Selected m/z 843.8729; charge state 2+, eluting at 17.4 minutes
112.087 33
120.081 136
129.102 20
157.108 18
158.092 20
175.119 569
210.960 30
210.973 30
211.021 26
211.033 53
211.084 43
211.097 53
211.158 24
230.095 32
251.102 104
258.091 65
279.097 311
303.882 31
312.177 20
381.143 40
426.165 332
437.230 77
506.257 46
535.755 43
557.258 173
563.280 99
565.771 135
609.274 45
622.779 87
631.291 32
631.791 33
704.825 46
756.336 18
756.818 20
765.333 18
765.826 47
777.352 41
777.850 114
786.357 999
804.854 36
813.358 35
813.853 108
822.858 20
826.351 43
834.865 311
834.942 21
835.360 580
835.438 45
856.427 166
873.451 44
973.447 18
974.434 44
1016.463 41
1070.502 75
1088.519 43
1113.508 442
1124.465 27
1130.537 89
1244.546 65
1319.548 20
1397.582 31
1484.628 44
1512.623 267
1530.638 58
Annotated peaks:
175.119 → y1 +R
312.177 → y2 +H
506.257 → y4 +HG
563.280 → y5 +G
873.451 → y8 +PGR
437.230 → y8++
1130.537 → y10 +PC(cam)
565.771 → y10++
631.291 → y11++ +M
704.825 → y12++ +F
786.357 → y13++ +Y
279.097 → b2 +DY
426.165 → b3 +F
1124.465 → b9
1512.623 → b13
756.818 → b13++
157.108 → y1-H2O
158.092 → y1-NH3
856.427 → y8-NH3
1016.463 → y9-NH3
1113.508 → y10-NH3
557.258 → y10-NH3++
1244.546 → y11-NH3
622.779 → y11-NH3++
777.850 → y13-NH3++
251.102 → a2
1484.628 → a13
834.865 → parent-H2O++
835.360 → parent-NH3++
230.095 → int. PC(cam)-CO
258.091 → int. PC(cam)
112.087 → immonium R-NH3
120.081 → immonium F
631.791 → y11++ isotope
Putative IDs: {"DYFMPC(cam)PGRGHGHR": "near certain, 99%"}
Modifications: carbamidomethylation on C6
Calculated mass: 1685.7303 Da
Precursor error: +0.5 ppm
Cleavages seen: 9 of 13
Protein: Hemopexin (HPX, P02790)
Measured neutral mass: 1685.731 Da

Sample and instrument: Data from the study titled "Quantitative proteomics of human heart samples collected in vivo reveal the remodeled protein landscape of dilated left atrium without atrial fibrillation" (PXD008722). The origin of the sample is Homo sapiens. Conditions of this sample: material: right atrium biopsy; clinical group: mitral valve regurgitation; fraction: 8. Proteolysis was carried out with trypsin. Spectra were recorded on Q Exactive using HCD fragmentation.